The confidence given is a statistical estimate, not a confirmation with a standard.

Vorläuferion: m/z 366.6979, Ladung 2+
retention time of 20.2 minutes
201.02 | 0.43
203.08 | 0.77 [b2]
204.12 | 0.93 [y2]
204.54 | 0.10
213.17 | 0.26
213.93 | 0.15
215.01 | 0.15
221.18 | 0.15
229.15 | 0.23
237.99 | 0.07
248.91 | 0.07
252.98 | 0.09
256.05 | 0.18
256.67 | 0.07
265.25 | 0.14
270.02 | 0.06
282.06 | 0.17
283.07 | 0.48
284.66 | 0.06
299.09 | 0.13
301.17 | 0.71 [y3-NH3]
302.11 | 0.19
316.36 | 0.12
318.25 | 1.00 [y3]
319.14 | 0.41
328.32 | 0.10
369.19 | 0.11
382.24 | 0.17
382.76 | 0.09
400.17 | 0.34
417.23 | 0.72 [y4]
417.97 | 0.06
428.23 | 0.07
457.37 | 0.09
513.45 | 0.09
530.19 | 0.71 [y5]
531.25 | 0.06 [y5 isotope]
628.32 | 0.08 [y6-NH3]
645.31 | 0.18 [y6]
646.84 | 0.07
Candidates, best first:
1. SDLVNGK (confidence 99%)
Molecular formula: C30H53N9O12 | Monoisotopic mass: 731.3814 Da | Intensity explained: 51% | Bond coverage: 5 of 6 | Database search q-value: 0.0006 | Precursor neutral mass: 731.381 Da | Residues whose order the peaks leave open: G6-K7

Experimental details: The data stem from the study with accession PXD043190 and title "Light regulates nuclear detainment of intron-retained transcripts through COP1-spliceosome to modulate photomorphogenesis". The sample was obtained from Arabidopsis thaliana. The peptides come from proteins digested with trypsin. Fragmentation was carried out by HCD, with Orbitrap Fusion as the instrument. Expect fragment mass errors of up to 0.5 m/z.